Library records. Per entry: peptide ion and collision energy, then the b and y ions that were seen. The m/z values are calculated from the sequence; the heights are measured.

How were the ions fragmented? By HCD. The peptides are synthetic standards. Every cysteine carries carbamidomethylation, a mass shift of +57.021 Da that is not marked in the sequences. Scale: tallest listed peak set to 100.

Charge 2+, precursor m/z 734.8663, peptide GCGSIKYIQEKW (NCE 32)
Masse 205.097 Int. 34 y1, Masse 218.059 Int. 61 b2, Masse 333.192 Int. 100 y2,
Masse 475.197 Int. 24 b5, Masse 603.292 Int. 21 b6, Masse 766.355 Int. 73 b7,
Masse 866.441 Int. 22 y6, Masse 879.439 Int. 64 b8, Masse 994.536 Int. 34 y7,
Masse 1007.498 Int. 30 b9, Masse 1136.541 Int. 55 b10

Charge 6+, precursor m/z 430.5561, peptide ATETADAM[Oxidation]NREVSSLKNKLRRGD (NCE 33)
Masse 134.045 Int. 17 y1, Masse 173.092 Int. 29 b2, Masse 302.135 Int. 7 b3,
Masse 347.167 Int. 4 y3, Masse 367.228 Int. 3 y9 3+, Masse 372.727 Int. 7 y6 2+,
Masse 396.239 Int. 5 y10 3+, Masse 403.182 Int. 25 b4, Masse 425.249 Int. 15 y11 3+,
Masse 429.749 Int. 17 y7 2+, Masse 493.796 Int. 41 y8 2+, Masse 550.338 Int. 27 y9 2+,
Masse 553.320 Int. 15 y14 3+, Masse 591.334 Int. 48 y15 3+, Masse 593.854 Int. 50 y10 2+,
Masse 616.353 Int. 4 y5, Masse 637.370 Int. 100 y11 2+, Masse 640.346 Int. 34 y16 3+,
Masse 664.025 Int. 7 y17 3+, Masse 686.905 Int. 13 y12 2+, Masse 702.367 Int. 8 y18 3+,
Masse 751.426 Int. 3 y13 2+

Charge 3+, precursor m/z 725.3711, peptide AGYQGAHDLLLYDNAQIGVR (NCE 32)
Masse 129.066 Int. 1 b2, Masse 175.119 Int. 23 y1, Masse 274.187 Int. 5 y2,
Masse 292.129 Int. 11 b3, Masse 322.198 Int. 1 y6 2+, Masse 331.209 Int. 43 y3,
Masse 400.670 Int. 4 b8 2+, Masse 420.188 Int. 2 b4, Masse 444.293 Int. 38 y4,
Masse 457.212 Int. 12 b9 2+, Masse 513.754 Int. 7 b10 2+, Masse 518.265 Int. 3 y9 2+,
Masse 570.296 Int. 4 b11 2+, Masse 572.352 Int. 45 y5, Masse 643.389 Int. 36 y6,
Masse 685.305 Int. 7 b7, Masse 757.432 Int. 62 y7, Masse 766.362 Int. 2 b14 2+,
Masse 800.332 Int. 23 b8, Masse 801.881 Int. 6 b15 2+, Masse 872.458 Int. 91 y8,
Masse 913.416 Int. 62 b9, Masse 1000.497 Int. 4 b19 2+, Masse 1026.500 Int. 100 b10,
Masse 1035.522 Int. 85 y9, Masse 1139.584 Int. 44 b11, Masse 1148.606 Int. 23 y10,
Masse 1261.690 Int. 3 y11, Masse 1302.648 Int. 4 b12

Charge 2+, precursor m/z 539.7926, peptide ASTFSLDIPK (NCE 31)
Masse 147.113 Int. 15 y1, Masse 159.076 Int. 16 b2, Masse 244.166 Int. 100 y2,
Masse 260.124 Int. 2 b3, Masse 357.250 Int. 18 y3, Masse 410.234 Int. 6 y7 2+,
Masse 460.758 Int. 1 y8 2+, Masse 472.277 Int. 14 y4, Masse 585.361 Int. 19 y5,
Masse 672.393 Int. 86 y6, Masse 819.461 Int. 67 y7, Masse 920.509 Int. 26 y8,
Masse 1007.541 Int. 7 y9

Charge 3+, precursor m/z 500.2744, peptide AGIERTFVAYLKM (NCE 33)
Masse 129.066 Int. 19 b2, Masse 150.058 Int. 11 y1, Masse 242.150 Int. 3 b3,
Masse 264.150 Int. 1 b5 2+, Masse 277.654 Int. 6 y4 2+, Masse 278.153 Int. 100 y2,
Masse 313.173 Int. 2 y5 2+, Masse 314.674 Int. 3 b6 2+, Masse 362.707 Int. 1 y6 2+,
Masse 391.237 Int. 35 y3, Masse 437.743 Int. 5 b8 2+, Masse 473.261 Int. 1 b9 2+,
Masse 527.294 Int. 7 b5, Masse 554.301 Int. 28 y4, Masse 564.815 Int. 5 y9 2+,
Masse 611.335 Int. 3 b11 2+, Masse 625.338 Int. 58 y5, Masse 628.341 Int. 17 b6,
Masse 629.337 Int. 29 y10 2+, Masse 685.879 Int. 14 y11 2+, Masse 714.389 Int. 31 y12 2+,
Masse 724.406 Int. 15 y6, Masse 775.410 Int. 57 b7, Masse 871.475 Int. 1 y7,
Masse 874.478 Int. 28 b8, Masse 945.515 Int. 11 b9, Masse 1108.579 Int. 5 b10,
Masse 1221.663 Int. 2 b11

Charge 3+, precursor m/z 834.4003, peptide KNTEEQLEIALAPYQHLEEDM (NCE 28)
Masse 150.058 Int. 18 y1, Masse 265.085 Int. 18 y2, Masse 344.193 Int. 1 b3,
Masse 365.672 Int. 2 b6 2+, Masse 394.128 Int. 5 y3, Masse 422.214 Int. 5 b7 2+,
Masse 473.235 Int. 5 b4, Masse 486.735 Int. 32 b8 2+, Masse 543.277 Int. 50 b9 2+,
Masse 578.796 Int. 66 b10 2+, Masse 581.248 Int. 45 y9 2+, Masse 602.278 Int. 2 b5,
Masse 616.766 Int. 12 y10 2+, Masse 635.338 Int. 15 b11 2+, Masse 670.856 Int. 6 b12 2+,
Masse 673.308 Int. 3 y11 2+, Masse 730.337 Int. 9 b6, Masse 773.313 Int. 10 y6,
Masse 843.421 Int. 9 b7, Masse 972.463 Int. 47 b8, Masse 990.015 Int. 4 b17 2+,
Masse 1054.537 Int. 12 b18 2+, Masse 1064.435 Int. 4 y8, Masse 1085.547 Int. 16 b9,
Masse 1119.058 Int. 7 b19 2+, Masse 1156.584 Int. 45 b10, Masse 1161.488 Int. 100 y9,
Masse 1176.571 Int. 9 b20 2+, Masse 1232.525 Int. 23 y10, Masse 1269.668 Int. 7 b11,
Masse 1340.706 Int. 8 b12, Masse 1345.609 Int. 4 y11, Masse 1416.646 Int. 3 y12

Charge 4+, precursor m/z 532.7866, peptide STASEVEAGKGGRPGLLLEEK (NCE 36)
Masse 147.113 Int. 49 y1, Masse 189.087 Int. 90 b2, Masse 260.124 Int. 4 b3,
Masse 276.155 Int. 54 y2, Masse 405.198 Int. 17 y3, Masse 451.933 Int. 4 y13 3+,
Masse 475.612 Int. 16 y14 3+, Masse 518.282 Int. 16 y4, Masse 518.626 Int. 8 y15 3+,
Masse 551.649 Int. 26 y16 3+, Masse 556.327 Int. 3 y10 2+, Masse 584.838 Int. 41 y11 2+,
Masse 594.663 Int. 10 y17 3+, Masse 618.330 Int. 6 b19 3+, Masse 623.674 Int. 29 y18 3+,
Masse 631.366 Int. 12 y5, Masse 647.353 Int. 17 y19 3+, Masse 648.885 Int. 20 y12 2+,
Masse 677.396 Int. 69 y13 2+, Masse 712.915 Int. 94 y14 2+, Masse 744.450 Int. 2 y6,
Masse 749.386 Int. 3 b16 2+, Masse 777.436 Int. 100 y15 2+, Masse 826.970 Int. 57 y16 2+,
Masse 862.471 Int. 4 b18 2+, Masse 891.491 Int. 19 y17 2+, Masse 898.524 Int. 15 y8,
Masse 926.992 Int. 2 b19 2+, Masse 935.007 Int. 14 y18 2+, Masse 1111.647 Int. 4 y10,
Masse 1168.668 Int. 20 y11, Masse 1353.785 Int. 5 y13, Masse 1424.822 Int. 4 y14

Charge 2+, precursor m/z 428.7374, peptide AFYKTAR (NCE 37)
Masse 175.119 Int. 71 y1, Masse 219.113 Int. 15 b2, Masse 246.156 Int. 12 y2,
Masse 319.685 Int. 8 y5 2+, Masse 347.204 Int. 54 y3, Masse 393.219 Int. 9 y6 2+,
Masse 475.299 Int. 86 y4, Masse 638.362 Int. 100 y5, Masse 785.430 Int. 6 y6

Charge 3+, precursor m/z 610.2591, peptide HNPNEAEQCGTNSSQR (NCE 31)
Masse 175.119 Int. 12 y1, Masse 252.109 Int. 50 b2, Masse 296.627 Int. 18 b5 2+,
Masse 332.146 Int. 29 b6 2+, Masse 390.210 Int. 20 y3, Masse 396.667 Int. 17 b7 2+,
Masse 455.196 Int. 12 y8 2+, Masse 463.205 Int. 14 b4, Masse 477.242 Int. 32 y4,
Masse 519.225 Int. 11 y9 2+, Masse 591.284 Int. 44 y5, Masse 592.247 Int. 73 b5,
Masse 663.284 Int. 76 b6, Masse 692.332 Int. 30 y6, Masse 749.354 Int. 100 y7,
Masse 792.327 Int. 74 b7, Masse 909.384 Int. 89 y8, Masse 920.386 Int. 33 b8,
Masse 1037.443 Int. 24 y9

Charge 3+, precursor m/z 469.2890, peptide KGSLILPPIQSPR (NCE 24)
Masse 136.589 Int. 1 y2 2+, Masse 175.119 Int. 1 y1, Masse 180.106 Int. 1 y3 2+,
Masse 186.124 Int. 1 b2, Masse 244.135 Int. 1 y4 2+, Masse 250.166 Int. 1 b5 2+,
Masse 272.172 Int. 1 y2, Masse 273.156 Int. 1 b3, Masse 306.708 Int. 2 b6 2+,
Masse 349.203 Int. 6 y6 2+, Masse 355.234 Int. 26 b7 2+, Masse 359.204 Int. 8 y3,
Masse 386.240 Int. 3 b4, Masse 397.730 Int. 100 y7 2+, Masse 403.760 Int. 5 b8 2+,
Masse 454.272 Int. 1 y8 2+, Masse 460.302 Int. 1 b9 2+, Masse 487.262 Int. 31 y4,
Masse 499.324 Int. 25 b5, Masse 524.332 Int. 1 b10 2+, Masse 600.346 Int. 9 y5,
Masse 612.408 Int. 68 b6, Masse 697.399 Int. 39 y6, Masse 709.461 Int. 6 b7,
Masse 794.452 Int. 19 y7, Masse 806.513 Int. 1 b8, Masse 907.536 Int. 1 y8,
Masse 919.598 Int. 2 b9

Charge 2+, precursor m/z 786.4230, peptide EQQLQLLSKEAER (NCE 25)
Masse 175.119 Int. 21 y1, Masse 258.108 Int. 29 b2, Masse 375.199 Int. 28 y3,
Masse 386.167 Int. 48 b3, Masse 499.251 Int. 24 b4, Masse 504.241 Int. 31 y4,
Masse 593.843 Int. 8 y10 2+, Masse 627.310 Int. 24 b5, Masse 632.336 Int. 27 y5,
Masse 657.872 Int. 83 y11 2+, Masse 719.368 Int. 100 y6, Masse 721.902 Int. 48 y12 2+,
Masse 740.394 Int. 31 b6, Masse 832.452 Int. 92 y7, Masse 853.478 Int. 24 b7,
Masse 945.536 Int. 84 y8, Masse 1073.595 Int. 98 y9, Masse 1186.679 Int. 58 y10,
Masse 1197.647 Int. 16 b10, Masse 1314.738 Int. 32 y11, Masse 1397.727 Int. 7 b12

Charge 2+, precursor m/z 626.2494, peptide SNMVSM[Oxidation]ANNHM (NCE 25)
Masse 150.058 Int. 9 y1, Masse 202.082 Int. 71 b2, Masse 287.117 Int. 5 y2,
Masse 333.123 Int. 64 b3, Masse 401.160 Int. 3 y3, Masse 410.657 Int. 3 y7 2+,
Masse 432.191 Int. 19 b4, Masse 460.192 Int. 3 y8 2+, Masse 515.203 Int. 12 y4,
Masse 519.223 Int. 4 b5, Masse 525.712 Int. 25 y9 2+, Masse 586.240 Int. 24 y5,
Masse 733.276 Int. 12 y6, Masse 820.308 Int. 100 y7, Masse 919.376 Int. 48 y8,
Masse 1050.417 Int. 18 y9

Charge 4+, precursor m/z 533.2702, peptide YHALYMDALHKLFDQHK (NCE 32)
Masse 147.113 Int. 73 y1, Masse 263.141 Int. 5 y6 3+, Masse 284.172 Int. 18 y2,
Masse 301.130 Int. 100 b2, Masse 324.661 Int. 4 b5 2+, Masse 351.526 Int. 5 y8 3+,
Masse 372.167 Int. 86 b3, Masse 412.230 Int. 24 y3, Masse 412.900 Int. 7 y10 3+,
Masse 451.242 Int. 4 y11 3+, Masse 458.256 Int. 13 y7 2+, Masse 485.251 Int. 91 b4,
Masse 486.252 Int. 24 b12 3+, Masse 526.785 Int. 75 y8 2+, Masse 549.277 Int. 8 y13 3+,
Masse 583.327 Int. 28 y9 2+, Masse 618.846 Int. 38 y10 2+, Masse 648.314 Int. 78 b5,
Masse 656.337 Int. 12 y16 3+, Masse 674.326 Int. 19 y5, Masse 676.359 Int. 87 y11 2+,
Masse 741.880 Int. 31 y12 2+, Masse 779.354 Int. 7 b6, Masse 787.410 Int. 37 y6,
Masse 823.411 Int. 17 y13 2+, Masse 879.953 Int. 5 y14 2+, Masse 894.381 Int. 10 b7,
Masse 915.505 Int. 30 y7, Masse 965.419 Int. 9 b8, Masse 1052.564 Int. 9 y8

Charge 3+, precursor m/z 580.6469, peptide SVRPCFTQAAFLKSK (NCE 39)
Masse 147.113 Int. 74 y1, Masse 172.108 Int. 5 b3 2+, Masse 187.108 Int. 22 b2,
Masse 234.145 Int. 63 y2, Masse 300.650 Int. 8 b5 2+, Masse 311.700 Int. 6 y5 2+,
Masse 343.209 Int. 58 b3, Masse 362.240 Int. 46 y3, Masse 374.184 Int. 7 b6 2+,
Masse 424.708 Int. 23 b7 2+, Masse 475.324 Int. 32 y4, Masse 524.256 Int. 8 b9 2+,
Masse 600.292 Int. 100 b5, Masse 622.392 Int. 34 y5, Masse 693.429 Int. 29 y6,
Masse 747.361 Int. 51 b6, Masse 764.466 Int. 29 y7, Masse 848.408 Int. 31 b7,
Masse 976.467 Int. 17 b8, Masse 1047.504 Int. 10 b9, Masse 1118.541 Int. 6 b10